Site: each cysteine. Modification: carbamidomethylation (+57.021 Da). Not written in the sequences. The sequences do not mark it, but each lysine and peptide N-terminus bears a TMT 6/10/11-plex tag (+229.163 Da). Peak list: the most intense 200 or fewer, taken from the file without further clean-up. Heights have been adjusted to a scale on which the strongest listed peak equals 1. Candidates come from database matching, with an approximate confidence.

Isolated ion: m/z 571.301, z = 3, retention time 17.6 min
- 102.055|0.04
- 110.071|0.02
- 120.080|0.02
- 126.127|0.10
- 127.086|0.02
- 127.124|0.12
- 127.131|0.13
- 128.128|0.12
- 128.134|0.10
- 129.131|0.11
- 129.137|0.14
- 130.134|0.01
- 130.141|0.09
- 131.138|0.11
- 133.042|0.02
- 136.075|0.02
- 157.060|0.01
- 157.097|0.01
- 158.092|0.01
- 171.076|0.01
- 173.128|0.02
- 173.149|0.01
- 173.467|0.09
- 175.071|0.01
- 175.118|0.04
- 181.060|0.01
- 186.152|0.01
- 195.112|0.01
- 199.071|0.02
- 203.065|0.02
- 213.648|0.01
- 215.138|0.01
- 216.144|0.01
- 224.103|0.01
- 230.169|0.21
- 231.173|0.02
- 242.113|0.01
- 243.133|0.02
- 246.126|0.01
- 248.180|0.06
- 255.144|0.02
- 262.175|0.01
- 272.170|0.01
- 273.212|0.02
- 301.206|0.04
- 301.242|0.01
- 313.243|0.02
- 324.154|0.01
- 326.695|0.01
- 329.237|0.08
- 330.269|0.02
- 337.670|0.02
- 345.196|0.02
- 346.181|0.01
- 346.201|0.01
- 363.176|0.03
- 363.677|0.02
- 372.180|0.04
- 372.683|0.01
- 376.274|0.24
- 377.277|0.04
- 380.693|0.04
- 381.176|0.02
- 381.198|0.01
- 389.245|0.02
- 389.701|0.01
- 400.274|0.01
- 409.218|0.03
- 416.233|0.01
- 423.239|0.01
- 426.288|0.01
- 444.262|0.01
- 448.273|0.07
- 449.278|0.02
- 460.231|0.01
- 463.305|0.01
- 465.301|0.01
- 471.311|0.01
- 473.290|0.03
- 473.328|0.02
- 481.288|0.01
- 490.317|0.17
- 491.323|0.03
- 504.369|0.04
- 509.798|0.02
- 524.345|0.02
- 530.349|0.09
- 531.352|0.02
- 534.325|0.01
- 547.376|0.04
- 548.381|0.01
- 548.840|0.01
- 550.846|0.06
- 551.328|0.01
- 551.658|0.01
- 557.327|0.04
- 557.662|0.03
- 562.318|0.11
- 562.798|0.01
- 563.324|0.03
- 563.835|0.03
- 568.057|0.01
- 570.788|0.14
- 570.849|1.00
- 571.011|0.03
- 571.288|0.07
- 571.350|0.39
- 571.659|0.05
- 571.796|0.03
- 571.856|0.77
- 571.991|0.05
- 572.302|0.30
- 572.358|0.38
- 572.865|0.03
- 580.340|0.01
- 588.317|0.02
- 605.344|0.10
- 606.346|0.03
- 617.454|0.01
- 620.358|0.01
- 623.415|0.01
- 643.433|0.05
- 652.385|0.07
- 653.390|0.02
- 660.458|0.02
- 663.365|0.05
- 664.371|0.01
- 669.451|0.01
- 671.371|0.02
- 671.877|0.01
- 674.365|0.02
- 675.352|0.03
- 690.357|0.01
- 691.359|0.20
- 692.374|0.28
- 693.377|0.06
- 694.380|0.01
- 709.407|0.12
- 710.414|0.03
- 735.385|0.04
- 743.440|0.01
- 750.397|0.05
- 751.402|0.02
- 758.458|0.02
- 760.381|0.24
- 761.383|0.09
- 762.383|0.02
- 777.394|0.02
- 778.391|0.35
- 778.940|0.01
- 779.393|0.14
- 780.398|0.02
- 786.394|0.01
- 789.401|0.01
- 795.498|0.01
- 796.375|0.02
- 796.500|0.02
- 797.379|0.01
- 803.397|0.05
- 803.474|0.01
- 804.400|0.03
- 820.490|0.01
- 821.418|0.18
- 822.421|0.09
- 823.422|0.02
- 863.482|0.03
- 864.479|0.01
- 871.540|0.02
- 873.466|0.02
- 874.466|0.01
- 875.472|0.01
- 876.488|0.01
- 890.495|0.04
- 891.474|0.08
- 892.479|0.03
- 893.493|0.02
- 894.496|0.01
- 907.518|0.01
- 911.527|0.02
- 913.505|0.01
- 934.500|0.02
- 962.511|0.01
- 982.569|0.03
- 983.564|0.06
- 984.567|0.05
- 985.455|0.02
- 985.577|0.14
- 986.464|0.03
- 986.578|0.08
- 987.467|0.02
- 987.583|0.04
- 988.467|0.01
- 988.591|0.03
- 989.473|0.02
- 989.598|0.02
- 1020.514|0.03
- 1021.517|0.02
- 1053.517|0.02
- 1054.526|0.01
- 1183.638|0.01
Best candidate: AFNESIESDNK
Confidence: confident
Competing matches: none close
PTMs: only the fixed ones
Calculated monoisotopic mass: 1710.8830 Da
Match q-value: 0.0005
Observed mass: 1710.881 Da
Explained peaks: 376.274 y1 | 490.317 y2 | 605.344 y3 | 692.374 y4 | 821.418 y5 | 934.500 y6 | 301.206 b1 | 448.273 b2 | 562.318 b3 | 691.359 b4 | 778.391 b5 | 891.474 b6 | 1020.514 b7 | 473.290 y2-NH3 | 588.317 y3-NH3 | 674.365 y4-H2O | 675.352 y4-NH3 | 760.381 b5-H2O | 873.466 b6-H2O | 273.212 a1 | 534.325 a3 | 663.365 a4 | 750.397 a5 | 863.482 a6 | 175.071 internal-SD-CO | 203.065 internal-SD | 215.138 internal-IE-CO | 243.133 internal-IE | 102.055 immonium E | 120.080 immonium F | 230.169 cleaved tag | 126.127 reporter | 127.124 reporter | 127.131 reporter | 128.128 reporter | 128.134 reporter | 129.131 reporter | 129.137 reporter | 130.134 reporter | 130.141 reporter | 131.138 reporter | 231.173 cleaved tag+i | 377.277 y1+i | 449.278 b2+i | 491.323 y2+i | 563.324 b3+i | 606.346 y3+i | 664.371 a4+i | 693.377 y4+i | 694.380 y4+2i | 751.402 a5+i | 761.383 b5-H2O+i | 762.383 b5-H2O+2i | 779.393 b5+i | 780.398 b5+2i | 822.421 y5+i | 823.422 y5+2i | 864.479 a6+i | 874.466 b6-H2O+i | 892.479 b6+i | 1021.517 b7+i

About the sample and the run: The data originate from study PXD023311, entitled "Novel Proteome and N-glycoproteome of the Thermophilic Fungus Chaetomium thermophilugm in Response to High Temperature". Sample: Thermochaetoides thermophila. The sample: strain: CGMCC 3.17990; material: mycelium; medium: CCM medium; time: 3 days growth; temperature: 30, 50 and 55 °C mixed in one TMT set; fraction: 5. Peptides were produced with trypsin as the protease. Recorded with HCD fragmentation (instrument: Q Exactive Plus).